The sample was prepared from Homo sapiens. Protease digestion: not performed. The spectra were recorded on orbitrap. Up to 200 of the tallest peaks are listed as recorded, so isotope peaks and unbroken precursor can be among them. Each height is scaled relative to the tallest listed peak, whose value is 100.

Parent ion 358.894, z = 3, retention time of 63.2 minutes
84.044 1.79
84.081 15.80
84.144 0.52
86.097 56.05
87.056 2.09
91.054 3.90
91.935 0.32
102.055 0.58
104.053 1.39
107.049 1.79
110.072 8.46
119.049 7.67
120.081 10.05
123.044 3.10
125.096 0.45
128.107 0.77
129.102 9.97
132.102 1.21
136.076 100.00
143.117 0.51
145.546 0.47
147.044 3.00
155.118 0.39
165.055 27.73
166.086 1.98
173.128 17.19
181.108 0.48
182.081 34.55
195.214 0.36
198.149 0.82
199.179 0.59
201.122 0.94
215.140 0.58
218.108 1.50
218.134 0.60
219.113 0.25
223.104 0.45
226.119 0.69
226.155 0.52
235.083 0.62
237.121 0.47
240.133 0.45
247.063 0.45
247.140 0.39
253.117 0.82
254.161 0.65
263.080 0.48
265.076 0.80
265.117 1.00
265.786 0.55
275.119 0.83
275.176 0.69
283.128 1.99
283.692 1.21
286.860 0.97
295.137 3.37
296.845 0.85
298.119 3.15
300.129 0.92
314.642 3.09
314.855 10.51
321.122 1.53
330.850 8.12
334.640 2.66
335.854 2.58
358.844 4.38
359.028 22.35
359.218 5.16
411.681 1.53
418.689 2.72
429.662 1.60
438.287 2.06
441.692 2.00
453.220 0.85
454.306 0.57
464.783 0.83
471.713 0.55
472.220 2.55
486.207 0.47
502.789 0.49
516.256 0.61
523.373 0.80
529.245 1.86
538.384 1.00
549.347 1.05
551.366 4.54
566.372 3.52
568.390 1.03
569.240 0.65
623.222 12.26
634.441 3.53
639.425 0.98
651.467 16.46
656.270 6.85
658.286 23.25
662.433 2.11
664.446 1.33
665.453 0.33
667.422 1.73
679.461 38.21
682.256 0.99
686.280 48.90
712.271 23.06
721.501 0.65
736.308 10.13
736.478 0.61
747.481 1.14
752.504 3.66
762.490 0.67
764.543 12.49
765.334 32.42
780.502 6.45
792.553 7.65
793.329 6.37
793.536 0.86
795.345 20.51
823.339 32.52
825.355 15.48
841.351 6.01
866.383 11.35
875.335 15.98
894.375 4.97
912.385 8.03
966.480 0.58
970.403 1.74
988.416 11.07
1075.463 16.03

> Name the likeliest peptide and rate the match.
KPRALLITY
Assignment confidence: confident

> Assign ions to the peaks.
* 182.08 = y1
* 283.13 = y2
* 226.16 = b2
* 566.37 = b5
* 283.69 = b5 2+
* 679.46 = b6
* 792.55 = b7
* 265.12 = y2-H2O
* 464.78 = y8-H2O 2+
* 549.35 = b5-NH3
* 275.18 = b5-NH3 2+
* 662.43 = b6-NH3
* 438.29 = b8-H2O 2+
* 538.38 = a5
* 651.47 = a6
* 551.37 = internal PRALL
* 664.45 = internal PRALLI
* 84.08 = imm(K-NH3)
* 86.10 = imm(L/I)
* 136.08 = imm(Y)
* 665.45 = internal PRALLI iso1

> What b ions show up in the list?
b2, b5, b6 and b7.

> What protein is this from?
Methyltransferase-like 26 (METTL26, Q96S19), residues 131 to 139.

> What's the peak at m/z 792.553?
mz=792.553; ion=b7; description=the first 7 residues (KPRALLI), charge 1+

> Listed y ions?
y1 and y2.